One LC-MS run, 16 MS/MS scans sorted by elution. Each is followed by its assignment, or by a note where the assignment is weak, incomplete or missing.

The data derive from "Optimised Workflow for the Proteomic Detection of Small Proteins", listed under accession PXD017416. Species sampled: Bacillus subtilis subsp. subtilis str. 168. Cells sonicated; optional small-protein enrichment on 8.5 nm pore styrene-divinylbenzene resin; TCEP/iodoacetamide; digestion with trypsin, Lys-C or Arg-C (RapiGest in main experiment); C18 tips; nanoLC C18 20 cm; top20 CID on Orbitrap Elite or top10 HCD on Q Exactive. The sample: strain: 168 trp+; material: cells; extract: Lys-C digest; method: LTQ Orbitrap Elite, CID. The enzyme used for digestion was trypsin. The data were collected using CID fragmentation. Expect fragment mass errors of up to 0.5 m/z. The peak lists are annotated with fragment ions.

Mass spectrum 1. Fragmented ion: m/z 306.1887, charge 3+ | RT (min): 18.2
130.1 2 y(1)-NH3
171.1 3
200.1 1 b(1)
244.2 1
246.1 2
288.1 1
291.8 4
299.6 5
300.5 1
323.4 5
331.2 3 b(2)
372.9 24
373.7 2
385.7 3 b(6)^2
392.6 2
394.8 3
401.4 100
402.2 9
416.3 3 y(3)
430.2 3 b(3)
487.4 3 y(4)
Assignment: (carb)-RMVALRK
Estimated probability: 35%

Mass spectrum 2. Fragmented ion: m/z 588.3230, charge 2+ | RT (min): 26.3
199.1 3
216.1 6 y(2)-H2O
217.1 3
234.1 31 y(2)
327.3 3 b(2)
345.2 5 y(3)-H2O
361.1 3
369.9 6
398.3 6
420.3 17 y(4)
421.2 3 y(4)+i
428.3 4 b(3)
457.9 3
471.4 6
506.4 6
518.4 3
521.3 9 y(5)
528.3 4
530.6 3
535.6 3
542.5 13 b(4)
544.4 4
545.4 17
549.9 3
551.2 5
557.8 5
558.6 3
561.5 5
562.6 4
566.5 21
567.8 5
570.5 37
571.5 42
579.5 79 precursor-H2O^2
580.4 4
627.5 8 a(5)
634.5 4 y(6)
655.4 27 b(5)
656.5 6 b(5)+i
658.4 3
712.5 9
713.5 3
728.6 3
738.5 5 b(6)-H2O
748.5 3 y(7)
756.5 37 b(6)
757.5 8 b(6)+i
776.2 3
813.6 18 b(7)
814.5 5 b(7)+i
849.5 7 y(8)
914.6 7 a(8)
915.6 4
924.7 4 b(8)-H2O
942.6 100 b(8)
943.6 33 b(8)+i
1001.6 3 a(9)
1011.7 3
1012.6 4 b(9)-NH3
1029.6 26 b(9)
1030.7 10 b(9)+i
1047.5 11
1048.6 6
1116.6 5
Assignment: (cam)-RLTNLTGESK
Estimated probability: 70%

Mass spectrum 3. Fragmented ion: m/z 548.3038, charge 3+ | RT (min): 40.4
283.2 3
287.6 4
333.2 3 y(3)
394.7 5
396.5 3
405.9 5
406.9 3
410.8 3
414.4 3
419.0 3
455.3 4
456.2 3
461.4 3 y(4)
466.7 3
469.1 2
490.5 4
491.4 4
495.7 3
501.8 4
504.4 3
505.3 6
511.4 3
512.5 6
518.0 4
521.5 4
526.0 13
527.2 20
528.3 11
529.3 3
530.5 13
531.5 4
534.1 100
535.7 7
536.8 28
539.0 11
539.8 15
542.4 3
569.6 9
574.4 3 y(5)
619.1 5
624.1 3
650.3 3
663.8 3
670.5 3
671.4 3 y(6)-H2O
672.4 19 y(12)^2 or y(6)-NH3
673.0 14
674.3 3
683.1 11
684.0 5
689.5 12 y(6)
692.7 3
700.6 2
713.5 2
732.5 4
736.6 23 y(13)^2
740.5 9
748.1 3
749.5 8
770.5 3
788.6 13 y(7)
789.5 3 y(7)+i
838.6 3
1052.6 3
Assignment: (carb)-KKPEDTIVDIKGEK
Estimated probability: 55%
Runners-up: K(carb)KPEDTIVDIKGEK (prob. 30%)
The doubt is over which residue is modified.
Species: Bacillus subtilis

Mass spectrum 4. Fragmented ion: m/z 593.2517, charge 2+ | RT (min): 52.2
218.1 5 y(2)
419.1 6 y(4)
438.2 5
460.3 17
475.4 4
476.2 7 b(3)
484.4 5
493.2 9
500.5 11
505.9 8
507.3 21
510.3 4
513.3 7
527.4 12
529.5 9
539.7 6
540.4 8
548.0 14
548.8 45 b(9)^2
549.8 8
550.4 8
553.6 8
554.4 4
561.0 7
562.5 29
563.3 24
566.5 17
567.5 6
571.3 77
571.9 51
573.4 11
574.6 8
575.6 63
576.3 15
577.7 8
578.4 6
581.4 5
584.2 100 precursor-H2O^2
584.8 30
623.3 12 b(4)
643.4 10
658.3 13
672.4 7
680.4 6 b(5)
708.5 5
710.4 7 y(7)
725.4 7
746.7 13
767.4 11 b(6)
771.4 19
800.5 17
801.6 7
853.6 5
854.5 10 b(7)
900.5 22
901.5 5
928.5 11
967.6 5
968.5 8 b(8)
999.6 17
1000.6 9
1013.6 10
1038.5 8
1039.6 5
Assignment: (carb)-M(ox)REFGSSNQA
Estimated probability: 80%

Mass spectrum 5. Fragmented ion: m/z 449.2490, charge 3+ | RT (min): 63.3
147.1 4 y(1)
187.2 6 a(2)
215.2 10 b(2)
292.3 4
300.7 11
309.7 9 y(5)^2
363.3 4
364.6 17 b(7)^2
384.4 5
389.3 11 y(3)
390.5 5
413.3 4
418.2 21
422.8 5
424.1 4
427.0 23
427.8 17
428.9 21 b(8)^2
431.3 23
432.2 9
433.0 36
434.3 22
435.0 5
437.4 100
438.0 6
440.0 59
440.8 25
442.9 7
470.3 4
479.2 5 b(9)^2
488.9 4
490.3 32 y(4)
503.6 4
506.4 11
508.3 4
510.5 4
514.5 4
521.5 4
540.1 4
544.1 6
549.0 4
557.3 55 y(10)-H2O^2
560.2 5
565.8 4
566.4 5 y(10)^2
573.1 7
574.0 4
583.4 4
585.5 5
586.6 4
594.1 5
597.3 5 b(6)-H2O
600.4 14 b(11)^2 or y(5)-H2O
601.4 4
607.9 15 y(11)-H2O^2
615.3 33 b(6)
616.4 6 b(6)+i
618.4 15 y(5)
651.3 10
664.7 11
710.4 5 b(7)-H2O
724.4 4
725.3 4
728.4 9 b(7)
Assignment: LTAEEAIQTAK(carb)K
Estimated probability: 85%
Explained intensity: 35%
Species: Bacillus subtilis

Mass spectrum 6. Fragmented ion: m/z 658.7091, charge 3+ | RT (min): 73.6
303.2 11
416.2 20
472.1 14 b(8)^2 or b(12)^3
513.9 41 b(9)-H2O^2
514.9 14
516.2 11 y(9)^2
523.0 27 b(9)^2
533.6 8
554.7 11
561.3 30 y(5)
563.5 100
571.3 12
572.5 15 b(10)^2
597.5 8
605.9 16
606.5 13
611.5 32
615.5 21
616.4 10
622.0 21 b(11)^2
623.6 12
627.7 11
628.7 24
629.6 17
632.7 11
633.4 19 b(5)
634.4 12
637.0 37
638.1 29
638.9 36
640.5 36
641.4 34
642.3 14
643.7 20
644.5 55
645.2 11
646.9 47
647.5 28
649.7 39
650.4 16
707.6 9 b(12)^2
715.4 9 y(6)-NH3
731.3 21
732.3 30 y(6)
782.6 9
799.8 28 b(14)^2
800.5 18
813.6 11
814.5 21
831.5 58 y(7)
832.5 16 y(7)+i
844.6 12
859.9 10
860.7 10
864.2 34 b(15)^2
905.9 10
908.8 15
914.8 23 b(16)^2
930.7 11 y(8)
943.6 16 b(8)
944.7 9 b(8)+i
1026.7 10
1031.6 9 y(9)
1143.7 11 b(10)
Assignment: RLYSLPNVTVVK(carb)NAQTK
Estimated probability: 90%
Explained intensity: 32%
Species: Bacillus subtilis

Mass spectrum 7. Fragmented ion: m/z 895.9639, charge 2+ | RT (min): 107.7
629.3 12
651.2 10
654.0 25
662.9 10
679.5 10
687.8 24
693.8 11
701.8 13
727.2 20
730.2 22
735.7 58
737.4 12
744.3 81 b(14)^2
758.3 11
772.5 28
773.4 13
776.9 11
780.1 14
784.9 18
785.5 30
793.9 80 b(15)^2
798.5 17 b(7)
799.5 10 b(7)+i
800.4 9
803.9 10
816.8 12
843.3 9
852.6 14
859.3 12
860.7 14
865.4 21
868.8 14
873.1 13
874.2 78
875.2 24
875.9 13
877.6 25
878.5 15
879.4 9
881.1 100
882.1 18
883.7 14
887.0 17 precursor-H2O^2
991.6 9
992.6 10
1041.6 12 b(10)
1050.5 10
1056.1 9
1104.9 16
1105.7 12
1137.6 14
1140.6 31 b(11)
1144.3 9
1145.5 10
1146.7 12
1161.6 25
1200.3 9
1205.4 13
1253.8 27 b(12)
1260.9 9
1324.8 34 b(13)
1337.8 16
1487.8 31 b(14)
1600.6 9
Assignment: (carb)-EARAKQAGGEVLAYVW
Estimated probability: 85%
Explained intensity: 26%
Species: Bacillus subtilis

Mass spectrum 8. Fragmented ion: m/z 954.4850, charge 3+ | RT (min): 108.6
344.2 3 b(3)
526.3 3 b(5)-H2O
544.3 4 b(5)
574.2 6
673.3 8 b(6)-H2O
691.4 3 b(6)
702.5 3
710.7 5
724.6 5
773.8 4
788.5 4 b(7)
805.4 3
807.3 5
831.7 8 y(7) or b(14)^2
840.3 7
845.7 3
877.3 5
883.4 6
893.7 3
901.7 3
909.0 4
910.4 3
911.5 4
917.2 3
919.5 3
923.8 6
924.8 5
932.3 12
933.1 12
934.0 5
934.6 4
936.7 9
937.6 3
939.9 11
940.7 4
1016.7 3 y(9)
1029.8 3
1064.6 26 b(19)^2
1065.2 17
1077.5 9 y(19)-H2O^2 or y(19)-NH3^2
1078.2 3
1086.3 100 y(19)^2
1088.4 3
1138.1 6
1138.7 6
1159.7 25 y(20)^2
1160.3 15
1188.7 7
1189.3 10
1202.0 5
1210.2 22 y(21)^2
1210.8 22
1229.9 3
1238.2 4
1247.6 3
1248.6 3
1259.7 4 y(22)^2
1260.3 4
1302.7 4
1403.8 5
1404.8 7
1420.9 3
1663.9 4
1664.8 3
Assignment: DVEVTFPEEYHAEDLAGKPAVFK(carb)VK
Estimated probability: 55%
Runners-up: DVEVTFPEEYHAEDLAGK(carb)PAVFKVK (prob. 20%)
The doubt is over which residue is modified.

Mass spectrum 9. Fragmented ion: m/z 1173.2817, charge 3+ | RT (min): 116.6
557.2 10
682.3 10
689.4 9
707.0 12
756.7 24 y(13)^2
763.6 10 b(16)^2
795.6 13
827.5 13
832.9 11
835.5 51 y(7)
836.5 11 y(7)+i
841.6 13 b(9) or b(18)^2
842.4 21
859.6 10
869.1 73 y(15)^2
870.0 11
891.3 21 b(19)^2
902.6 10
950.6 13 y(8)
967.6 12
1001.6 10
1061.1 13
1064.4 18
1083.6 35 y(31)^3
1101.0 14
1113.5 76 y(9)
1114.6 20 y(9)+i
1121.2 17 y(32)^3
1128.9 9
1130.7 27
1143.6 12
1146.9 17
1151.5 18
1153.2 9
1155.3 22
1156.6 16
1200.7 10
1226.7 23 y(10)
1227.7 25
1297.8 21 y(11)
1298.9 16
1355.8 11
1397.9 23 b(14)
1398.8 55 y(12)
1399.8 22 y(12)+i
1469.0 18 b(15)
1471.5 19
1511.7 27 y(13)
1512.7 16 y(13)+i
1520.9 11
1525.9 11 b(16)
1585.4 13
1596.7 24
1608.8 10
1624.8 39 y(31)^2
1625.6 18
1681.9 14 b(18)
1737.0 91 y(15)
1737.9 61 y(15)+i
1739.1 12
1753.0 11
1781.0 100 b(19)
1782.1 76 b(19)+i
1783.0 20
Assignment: VGIGPGSIC(cam)TTRVVAGVGVPQITAIYDC(cam)ATEARK at M+1
Estimated probability: 70%
Runners-up: VGIGPGSIC(cam)TTRVVAGVGVPQ(deam)ITAIYDC(cam)ATEARK (prob. 10%)
A deamidated peptide is hard to tell from a heavier isotope of the unmodified one.

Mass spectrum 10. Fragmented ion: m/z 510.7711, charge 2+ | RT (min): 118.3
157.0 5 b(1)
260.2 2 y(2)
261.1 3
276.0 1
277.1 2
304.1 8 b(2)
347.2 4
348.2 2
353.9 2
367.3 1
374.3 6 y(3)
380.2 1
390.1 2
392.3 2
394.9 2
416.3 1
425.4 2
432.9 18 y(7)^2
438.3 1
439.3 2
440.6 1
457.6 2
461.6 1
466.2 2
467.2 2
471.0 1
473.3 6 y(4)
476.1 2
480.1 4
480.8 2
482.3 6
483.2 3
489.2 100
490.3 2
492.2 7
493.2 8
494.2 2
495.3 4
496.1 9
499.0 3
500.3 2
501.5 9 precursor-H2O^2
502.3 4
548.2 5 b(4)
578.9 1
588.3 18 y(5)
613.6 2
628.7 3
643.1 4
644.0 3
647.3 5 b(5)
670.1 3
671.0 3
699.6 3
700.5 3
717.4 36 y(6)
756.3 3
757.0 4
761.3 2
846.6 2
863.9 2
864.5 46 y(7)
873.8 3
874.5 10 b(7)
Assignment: (carb)-LFEDVNIK
Estimated probability: 85%
Explained intensity: 43%
Species: Bacillus subtilis

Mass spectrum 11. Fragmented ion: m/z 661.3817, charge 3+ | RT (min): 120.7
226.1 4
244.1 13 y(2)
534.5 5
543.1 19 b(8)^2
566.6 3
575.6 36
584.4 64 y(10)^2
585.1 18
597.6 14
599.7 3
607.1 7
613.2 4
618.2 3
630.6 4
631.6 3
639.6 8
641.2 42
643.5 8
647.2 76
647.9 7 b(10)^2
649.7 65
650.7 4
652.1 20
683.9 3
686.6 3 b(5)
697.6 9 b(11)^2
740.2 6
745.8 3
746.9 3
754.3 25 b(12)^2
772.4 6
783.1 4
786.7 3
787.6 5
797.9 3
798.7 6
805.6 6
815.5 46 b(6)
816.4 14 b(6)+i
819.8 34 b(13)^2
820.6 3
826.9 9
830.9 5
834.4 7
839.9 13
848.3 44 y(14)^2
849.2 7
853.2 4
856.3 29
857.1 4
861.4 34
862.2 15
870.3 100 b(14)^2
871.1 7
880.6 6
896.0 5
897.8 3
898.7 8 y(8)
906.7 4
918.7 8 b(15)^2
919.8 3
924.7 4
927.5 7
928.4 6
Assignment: (carb)-MLLREEIRPLVIMTPK
Estimated probability: 85%
Explained intensity: 42%
Species: Bacillus subtilis

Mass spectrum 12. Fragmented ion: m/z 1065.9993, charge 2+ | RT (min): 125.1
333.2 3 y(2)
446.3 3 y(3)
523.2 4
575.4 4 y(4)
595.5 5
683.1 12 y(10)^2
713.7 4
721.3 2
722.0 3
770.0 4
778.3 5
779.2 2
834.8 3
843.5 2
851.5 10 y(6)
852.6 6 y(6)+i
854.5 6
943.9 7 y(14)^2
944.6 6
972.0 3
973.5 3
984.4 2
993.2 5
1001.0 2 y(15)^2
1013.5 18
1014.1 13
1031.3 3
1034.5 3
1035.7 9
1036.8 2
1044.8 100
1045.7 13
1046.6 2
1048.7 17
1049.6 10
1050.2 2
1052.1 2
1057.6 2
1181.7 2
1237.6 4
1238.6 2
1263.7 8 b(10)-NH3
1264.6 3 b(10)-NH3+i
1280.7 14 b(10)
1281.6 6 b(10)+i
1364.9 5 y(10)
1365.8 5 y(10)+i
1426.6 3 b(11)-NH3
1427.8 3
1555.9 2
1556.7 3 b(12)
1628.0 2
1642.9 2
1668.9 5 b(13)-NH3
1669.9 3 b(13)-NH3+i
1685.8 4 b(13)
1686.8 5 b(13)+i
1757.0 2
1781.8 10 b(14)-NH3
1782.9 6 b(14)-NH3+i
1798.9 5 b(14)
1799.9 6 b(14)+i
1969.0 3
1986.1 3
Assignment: (carb)-SNPYFDNRQDYLELWK
Estimated probability: 85%
Explained intensity: 33%
Species: Bacillus subtilis

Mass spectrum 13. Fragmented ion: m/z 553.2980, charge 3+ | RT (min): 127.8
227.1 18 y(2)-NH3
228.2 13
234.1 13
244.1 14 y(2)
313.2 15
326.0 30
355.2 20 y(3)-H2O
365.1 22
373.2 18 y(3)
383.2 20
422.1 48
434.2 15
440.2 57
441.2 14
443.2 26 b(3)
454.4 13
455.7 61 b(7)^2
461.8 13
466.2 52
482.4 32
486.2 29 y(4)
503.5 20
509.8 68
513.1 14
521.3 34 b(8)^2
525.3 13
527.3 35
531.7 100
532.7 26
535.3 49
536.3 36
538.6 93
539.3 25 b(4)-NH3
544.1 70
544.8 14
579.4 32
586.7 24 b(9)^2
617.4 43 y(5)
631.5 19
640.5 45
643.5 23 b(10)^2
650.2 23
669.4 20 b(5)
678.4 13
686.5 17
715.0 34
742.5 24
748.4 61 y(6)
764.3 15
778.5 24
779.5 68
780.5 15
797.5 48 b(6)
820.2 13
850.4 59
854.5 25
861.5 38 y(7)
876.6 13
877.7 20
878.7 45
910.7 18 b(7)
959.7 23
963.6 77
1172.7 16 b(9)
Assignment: (carb)-RNEILQLMMIEPK
Estimated probability: 70%

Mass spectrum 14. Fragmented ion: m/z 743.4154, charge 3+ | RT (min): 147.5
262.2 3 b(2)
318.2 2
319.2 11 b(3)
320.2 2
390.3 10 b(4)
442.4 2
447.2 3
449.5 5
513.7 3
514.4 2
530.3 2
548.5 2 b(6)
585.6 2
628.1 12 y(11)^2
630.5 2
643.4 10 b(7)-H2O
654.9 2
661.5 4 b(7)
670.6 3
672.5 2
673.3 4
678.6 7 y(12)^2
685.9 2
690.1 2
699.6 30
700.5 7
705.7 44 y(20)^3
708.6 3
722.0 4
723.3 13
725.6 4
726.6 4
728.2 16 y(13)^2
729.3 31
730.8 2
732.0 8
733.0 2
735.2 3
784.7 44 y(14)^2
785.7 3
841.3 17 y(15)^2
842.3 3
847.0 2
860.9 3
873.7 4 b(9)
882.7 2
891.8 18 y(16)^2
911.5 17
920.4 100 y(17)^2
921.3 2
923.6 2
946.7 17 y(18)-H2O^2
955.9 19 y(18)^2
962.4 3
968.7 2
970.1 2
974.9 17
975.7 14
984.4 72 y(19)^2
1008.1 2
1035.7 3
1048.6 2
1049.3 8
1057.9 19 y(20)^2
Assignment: (carb)-AFGAGTIIVTDLEPLRLEAAK
Estimated probability: 85%
Explained intensity: 64%
Species: Bacillus subtilis

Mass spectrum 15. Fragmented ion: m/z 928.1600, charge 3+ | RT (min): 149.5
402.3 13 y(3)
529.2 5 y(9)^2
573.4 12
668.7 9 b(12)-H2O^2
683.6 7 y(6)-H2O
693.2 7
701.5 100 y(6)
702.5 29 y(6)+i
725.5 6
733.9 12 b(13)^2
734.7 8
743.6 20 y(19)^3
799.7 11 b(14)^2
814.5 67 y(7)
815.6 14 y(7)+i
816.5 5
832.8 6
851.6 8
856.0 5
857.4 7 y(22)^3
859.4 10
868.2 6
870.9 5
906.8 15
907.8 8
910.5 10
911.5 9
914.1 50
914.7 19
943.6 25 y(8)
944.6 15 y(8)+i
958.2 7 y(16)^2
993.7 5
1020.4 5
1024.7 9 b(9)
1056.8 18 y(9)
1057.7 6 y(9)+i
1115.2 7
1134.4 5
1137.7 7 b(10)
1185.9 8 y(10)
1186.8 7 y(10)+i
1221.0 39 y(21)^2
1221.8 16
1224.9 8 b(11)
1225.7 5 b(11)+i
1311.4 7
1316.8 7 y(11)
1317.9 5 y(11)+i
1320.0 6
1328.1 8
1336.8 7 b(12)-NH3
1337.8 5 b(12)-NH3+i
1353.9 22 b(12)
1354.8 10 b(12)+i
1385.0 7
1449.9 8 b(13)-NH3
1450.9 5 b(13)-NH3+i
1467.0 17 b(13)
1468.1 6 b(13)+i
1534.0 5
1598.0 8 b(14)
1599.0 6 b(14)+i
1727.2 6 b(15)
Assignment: (carb)-GIEPDSLLRISEIMEIELPSDVRK
Estimated probability: 80%

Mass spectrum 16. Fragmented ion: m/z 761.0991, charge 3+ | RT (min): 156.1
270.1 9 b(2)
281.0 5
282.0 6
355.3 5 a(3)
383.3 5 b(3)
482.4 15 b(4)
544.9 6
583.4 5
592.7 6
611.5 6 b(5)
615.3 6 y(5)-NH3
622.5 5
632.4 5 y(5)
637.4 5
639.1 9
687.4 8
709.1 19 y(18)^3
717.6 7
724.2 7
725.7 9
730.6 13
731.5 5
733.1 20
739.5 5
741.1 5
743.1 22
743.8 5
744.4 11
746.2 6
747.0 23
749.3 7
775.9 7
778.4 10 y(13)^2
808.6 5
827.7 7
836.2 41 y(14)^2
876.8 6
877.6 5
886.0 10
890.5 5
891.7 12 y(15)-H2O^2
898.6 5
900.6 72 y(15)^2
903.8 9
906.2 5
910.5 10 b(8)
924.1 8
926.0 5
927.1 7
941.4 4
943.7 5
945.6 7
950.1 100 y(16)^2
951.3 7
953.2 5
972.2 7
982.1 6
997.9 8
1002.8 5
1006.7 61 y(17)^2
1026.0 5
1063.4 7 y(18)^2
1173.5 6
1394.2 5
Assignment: (carb)-LIIVEDSPLLMRLLQDELK
Estimated probability: 30%